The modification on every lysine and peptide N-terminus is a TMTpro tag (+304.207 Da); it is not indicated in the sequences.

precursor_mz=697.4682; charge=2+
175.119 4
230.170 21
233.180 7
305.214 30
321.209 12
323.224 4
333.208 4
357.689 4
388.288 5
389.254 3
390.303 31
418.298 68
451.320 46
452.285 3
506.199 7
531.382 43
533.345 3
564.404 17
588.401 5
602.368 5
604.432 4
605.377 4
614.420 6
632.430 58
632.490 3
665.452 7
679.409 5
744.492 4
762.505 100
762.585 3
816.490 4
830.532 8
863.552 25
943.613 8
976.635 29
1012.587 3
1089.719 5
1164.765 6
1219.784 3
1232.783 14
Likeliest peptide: LLTPTLK (prob. 0.95)
Chemical formula: C53[13C]14H118N10[15N]4O16
Bond coverage: 6 of 6
Ion assignments: 762.505 is y4+, 418.298 is b1+, 632.430 is b3+, 451.320 is y1+, 531.382 is b2+, 390.303 is a1+, 305.214 is cleaved tag, 976.635 is y6+, 863.552 is y5+, 564.404 is y2+, 943.613 is b6+, 830.532 is b5+, 665.452 is y3+, 614.420 is b3-H2O+, 744.492 is y4-H2O+, 604.432 is a3+

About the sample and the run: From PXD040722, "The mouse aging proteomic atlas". This sample is of Mus musculus origin. Conditions of this sample: strain: C57BL/6J; genotype: wild type; mixed in run: ages 6, 15, 24 and 30 months. Protease used: trypsin. These spectra were measured on Orbitrap Fusion Lumos.